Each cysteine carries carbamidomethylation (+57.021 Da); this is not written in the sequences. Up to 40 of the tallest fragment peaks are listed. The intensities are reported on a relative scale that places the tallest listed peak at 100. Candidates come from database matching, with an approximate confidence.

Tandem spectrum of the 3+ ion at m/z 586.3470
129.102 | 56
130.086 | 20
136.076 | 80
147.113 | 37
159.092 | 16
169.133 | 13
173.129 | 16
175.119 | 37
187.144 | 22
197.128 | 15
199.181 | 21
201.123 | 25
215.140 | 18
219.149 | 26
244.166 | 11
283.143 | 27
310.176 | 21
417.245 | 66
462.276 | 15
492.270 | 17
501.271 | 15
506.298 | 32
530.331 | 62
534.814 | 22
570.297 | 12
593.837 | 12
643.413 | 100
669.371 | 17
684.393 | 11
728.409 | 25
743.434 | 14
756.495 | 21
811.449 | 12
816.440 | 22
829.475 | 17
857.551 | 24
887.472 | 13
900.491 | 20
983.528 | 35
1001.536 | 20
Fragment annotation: y1 147.113; y5 417.245; y6 530.331; y7 643.413; y8 756.495; y9 857.551; y16(2+) 829.475; b6 728.409; b8 900.491; b9 1001.536; b9(2+) 501.271; y1-H2O 129.102; y1-NH3 130.086; b7-H2O 811.449; b9-H2O 983.528; b9-H2O(2+) 492.270; a2 219.149; internal VP-CO 169.133; internal TI-CO 187.144; internal VP 197.128; internal TI 215.140
Assignment: VFRVPETATILLGGGVK [firm, 99%]
PTMs: none
Elemental formula: C81H137N21O22
Error: -3.1 ppm
Matched intensity: 60%
Backbone bonds with an ion: 8 of 16
Source protein: NadR/Ttd14 AAA domain-containing protein (NEMVEDRAFT_v1g194572, A7SXK8)
Precursor neutral mass: 1756.019 Da
Stretches of unproven order: F2-E6, T7-A8, G13-V16

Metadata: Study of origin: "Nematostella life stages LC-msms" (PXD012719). Origin (species): Nematostella vectensis. The protein sample was treated with trypsin for digestion. The peptide ions were fragmented by HCD; the mass spectrometer was Q Exactive.